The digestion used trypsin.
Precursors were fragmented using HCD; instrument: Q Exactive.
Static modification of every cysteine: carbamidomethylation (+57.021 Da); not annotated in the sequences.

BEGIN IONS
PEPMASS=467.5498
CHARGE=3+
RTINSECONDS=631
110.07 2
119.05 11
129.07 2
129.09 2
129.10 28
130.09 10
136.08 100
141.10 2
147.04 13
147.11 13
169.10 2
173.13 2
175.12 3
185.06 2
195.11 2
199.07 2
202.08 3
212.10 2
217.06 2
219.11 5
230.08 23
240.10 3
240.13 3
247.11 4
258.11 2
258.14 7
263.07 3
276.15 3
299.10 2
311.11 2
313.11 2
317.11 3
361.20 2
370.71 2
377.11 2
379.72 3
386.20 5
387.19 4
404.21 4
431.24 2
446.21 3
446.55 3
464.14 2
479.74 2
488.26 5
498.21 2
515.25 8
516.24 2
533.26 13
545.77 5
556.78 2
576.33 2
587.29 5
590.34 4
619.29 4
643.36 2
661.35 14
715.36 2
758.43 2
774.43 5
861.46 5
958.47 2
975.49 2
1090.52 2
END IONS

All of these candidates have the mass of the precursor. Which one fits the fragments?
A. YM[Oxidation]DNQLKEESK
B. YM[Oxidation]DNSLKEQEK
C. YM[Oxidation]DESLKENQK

Pick B, YM[Oxidation]DNSLKEQEK.

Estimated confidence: high
Labelled peaks: 129.10 (y1-H2O); 130.09 (y1-NH3); 136.08 (Imm-Y); 147.11 (y1); 202.08 (internal NS); 247.11 (b2-CH4SO); 258.14 (y2-H2O); 263.07 (internal M[Oxidation]D); 276.15 (y2); 299.10 (internal DNS-H2O); 311.11 (b2); 317.11 (internal DNS); 377.11 (internal M[Oxidation]DN); 386.20 (y3-H2O); 387.19 (y3-NH3); 404.21 (y3); 431.24 (y7++); 446.21 (precursor-CH4SO+++); 446.55 (precursor-CH4SO+++ isotope); 464.14 (internal M[Oxidation]DNS); 479.74 (y8-NH3++); 488.26 (y8++); 515.25 (y4-H2O); 533.26 (y4); 545.77 (y9++); 587.29 (y10-CH4SO++); 619.29 (y10++); 661.35 (y5); 774.43 (y6); 861.46 (y7); 958.47 (y8-NH3)